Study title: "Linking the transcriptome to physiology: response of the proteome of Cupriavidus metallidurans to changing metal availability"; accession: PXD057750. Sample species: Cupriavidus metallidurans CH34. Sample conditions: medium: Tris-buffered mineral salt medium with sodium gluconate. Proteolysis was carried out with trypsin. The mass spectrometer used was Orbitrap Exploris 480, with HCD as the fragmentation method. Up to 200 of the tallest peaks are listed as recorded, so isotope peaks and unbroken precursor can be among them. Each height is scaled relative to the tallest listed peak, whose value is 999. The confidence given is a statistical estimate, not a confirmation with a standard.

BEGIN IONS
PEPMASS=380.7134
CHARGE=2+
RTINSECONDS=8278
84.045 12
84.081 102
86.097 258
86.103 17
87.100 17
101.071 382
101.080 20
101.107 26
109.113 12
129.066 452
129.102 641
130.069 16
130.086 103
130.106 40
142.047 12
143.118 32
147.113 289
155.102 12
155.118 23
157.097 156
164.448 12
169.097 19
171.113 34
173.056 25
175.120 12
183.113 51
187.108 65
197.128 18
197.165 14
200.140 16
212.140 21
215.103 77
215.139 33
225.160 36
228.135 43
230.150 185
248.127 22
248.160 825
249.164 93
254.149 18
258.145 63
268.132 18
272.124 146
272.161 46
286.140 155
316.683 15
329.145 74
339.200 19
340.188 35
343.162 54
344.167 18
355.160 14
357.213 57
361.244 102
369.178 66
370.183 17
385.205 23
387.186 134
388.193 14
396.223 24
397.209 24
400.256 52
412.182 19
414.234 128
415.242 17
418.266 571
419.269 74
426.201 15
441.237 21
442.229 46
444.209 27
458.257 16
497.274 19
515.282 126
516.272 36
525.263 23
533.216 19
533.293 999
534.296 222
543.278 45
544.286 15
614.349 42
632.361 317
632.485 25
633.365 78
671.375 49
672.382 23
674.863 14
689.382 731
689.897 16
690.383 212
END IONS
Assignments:
y1 +K 147.113
y2 +T 248.160
y3 +L 361.244
y4 +G 418.266
y5 +D 533.293
y6 +V 632.361
y6++ 316.683
y7 +G 689.382
b2 +AG 129.066
b3 +V 228.135
b4 +D 343.162
y1-H2O 129.102
y1-NH3 130.086
y2-H2O 230.150
y4-H2O 400.256
y5-H2O 515.282
y5-H2O++ 258.145
y6-H2O 614.349
y7-H2O 671.375
a2 101.071
a3 200.140
int. GL-CO 143.118
int. GV 157.097
int. GL 171.113
int. DG 173.056
int. VD-CO 187.108
int. LT-H2O 197.128
int. VD 215.103
int. LT 215.139
int. GLT-H2O 254.149
int. GVD 272.124
int. GLT 272.161
int. DGL 286.140
int. GVDG 329.145
int. VDGL 385.205
int. DGLT 387.186
K-NH3 immonium 84.081
L/I immonium 86.097
K immonium 101.107
L/I immonium isotope 87.100
b2 isotope 130.069
y1-H2O isotope 130.106
y2 isotope 249.164
b4 isotope 344.167
int. DGLT isotope 388.193
y4 isotope 419.269
y5 isotope 534.296
y6 isotope 633.365
y7-H2O isotope 672.382
y7 isotope 690.383
Likeliest peptide: AGVDGLTK (99%)
Mods: none; Chemical formula: C32H57N9O12; Theoretical neutral mass: 759.4127 Da; Mass error: -0.6 ppm; Backbone bonds with an ion: 7 of 7; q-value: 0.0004; Protein: Histone-like DNA-binding protein (HU) (hup, Q1LHG6); Protein's organism: Cupriavidus metallidurans; Observed mass: 759.412 Da; Stretches of unproven order: none